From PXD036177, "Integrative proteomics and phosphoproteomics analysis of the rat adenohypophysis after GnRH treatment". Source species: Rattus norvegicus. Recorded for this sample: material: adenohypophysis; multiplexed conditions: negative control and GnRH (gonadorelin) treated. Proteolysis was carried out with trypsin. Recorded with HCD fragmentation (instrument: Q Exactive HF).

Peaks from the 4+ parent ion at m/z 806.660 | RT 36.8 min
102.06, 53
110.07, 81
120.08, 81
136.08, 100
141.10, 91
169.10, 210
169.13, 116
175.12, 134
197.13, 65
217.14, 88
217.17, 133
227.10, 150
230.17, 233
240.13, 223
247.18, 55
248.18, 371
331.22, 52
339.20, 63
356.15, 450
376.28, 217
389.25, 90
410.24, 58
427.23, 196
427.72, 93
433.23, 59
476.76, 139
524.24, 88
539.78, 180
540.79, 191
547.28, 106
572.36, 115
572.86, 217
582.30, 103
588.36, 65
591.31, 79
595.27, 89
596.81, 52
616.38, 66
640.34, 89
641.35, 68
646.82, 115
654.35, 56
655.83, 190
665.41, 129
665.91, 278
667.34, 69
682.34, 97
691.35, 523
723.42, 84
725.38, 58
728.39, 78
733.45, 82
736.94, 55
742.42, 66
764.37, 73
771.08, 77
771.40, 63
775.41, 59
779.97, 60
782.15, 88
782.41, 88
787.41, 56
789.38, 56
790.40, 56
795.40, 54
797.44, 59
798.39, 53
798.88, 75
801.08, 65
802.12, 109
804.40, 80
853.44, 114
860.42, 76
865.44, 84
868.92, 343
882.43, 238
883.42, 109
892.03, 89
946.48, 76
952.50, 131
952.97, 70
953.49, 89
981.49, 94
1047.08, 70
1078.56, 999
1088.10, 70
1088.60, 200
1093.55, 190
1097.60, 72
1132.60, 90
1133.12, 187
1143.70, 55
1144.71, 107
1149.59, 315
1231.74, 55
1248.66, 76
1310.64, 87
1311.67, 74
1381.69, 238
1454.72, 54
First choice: (tmt)-THADAQVQTEAPEEPAAVAPVSQYDTLR
Estimated confidence: near certain
Modifications: a TMT 6/10/11-plex tag on the N-terminus
Theoretical neutral mass: 3222.5996 Da
Matched intensity: 56%
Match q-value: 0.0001
Measured neutral mass: 3222.611 Da
Order taken from the database: H2-D4, P12-E13, P15-A16, Y24-D25, T26-L27
What each peak is: [(102.06, "immonium E"), (110.07, "immonium H"), (136.08, "immonium Y"), (141.10, "AP-CO internal"), (169.10, "AP internal"), (169.13, "PV-CO internal"), (175.12, "y1"), (197.13, "PV internal"), (227.10, "PE internal"), (230.17, "cleaved tag"), (240.13, "PAA internal"), (331.22, "b1"), (339.20, "PAAV internal"), (356.15, "PEE internal"), (389.25, "y3"), (427.23, "b6²⁺"), (476.76, "b7²⁺"), (524.24, "PEEPA internal"), (539.78, "y9²⁺"), (540.79, "b8²⁺"), (582.30, "b9-H2O²⁺"), (591.31, "b9²⁺"), (646.82, "b10-H2O²⁺"), (654.35, "b4"), (655.83, "b10²⁺"), (667.34, "y5"), (682.34, "b11-H2O²⁺"), (691.35, "b11²⁺"), (725.38, "b5"), (795.40, "y6"), (804.40, "b13²⁺"), (853.44, "b6"), (860.42, "b14-NH3²⁺"), (868.92, "b14²⁺"), (882.43, "y7"), (952.50, "b7"), (952.97, "b16²⁺"), (981.49, "y8"), (1078.56, "y9"), (1149.59, "y10"), (1248.66, "y11"), (1310.64, "b10"), (1381.69, "b11")]